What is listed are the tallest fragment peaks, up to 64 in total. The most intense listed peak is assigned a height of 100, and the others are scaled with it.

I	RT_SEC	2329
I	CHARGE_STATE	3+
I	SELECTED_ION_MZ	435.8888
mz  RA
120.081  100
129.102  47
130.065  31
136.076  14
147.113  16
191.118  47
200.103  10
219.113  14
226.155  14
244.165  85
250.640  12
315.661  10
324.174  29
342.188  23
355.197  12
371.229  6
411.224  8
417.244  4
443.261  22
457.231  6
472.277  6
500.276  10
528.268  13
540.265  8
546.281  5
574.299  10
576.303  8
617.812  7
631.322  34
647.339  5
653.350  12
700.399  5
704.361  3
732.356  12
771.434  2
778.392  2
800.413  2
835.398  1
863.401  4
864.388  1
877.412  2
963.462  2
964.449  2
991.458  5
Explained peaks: 147.11 -> y1 +K, 244.17 -> y2 +P, 443.26 -> y4 +AQ, 574.30 -> y5 +M, 631.32 -> y6 +G, 778.39 -> y7 +F, 617.81 -> y10^2 +NRW, 342.19 -> b3 +ANR, 528.27 -> b4 +W, 732.36 -> b6 +FG, 863.40 -> b7 +M, 129.10 -> y1-H2O, 226.16 -> y2-H2O, 355.20 -> y3-NH3, 324.17 -> b3-H2O, 500.28 -> a4, 704.36 -> a6, 835.40 -> a7, 200.10 -> internal AQ, 457.23 -> internal NRW, 120.08 -> F immonium
Best match: ANRWFGMAQPK
Assignment confidence: 0.99
Modifications: none
Molecular formula: C59H88N18O14S
Monoisotopic mass: 1304.6448 Da
Precursor mass error: -0.2 ppm
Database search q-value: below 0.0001
Species: Mus musculus

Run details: The sample is from Mus musculus. Cleavage enzyme: trypsin. Precursors were fragmented using HCD; instrument: Q Exactive HF-X.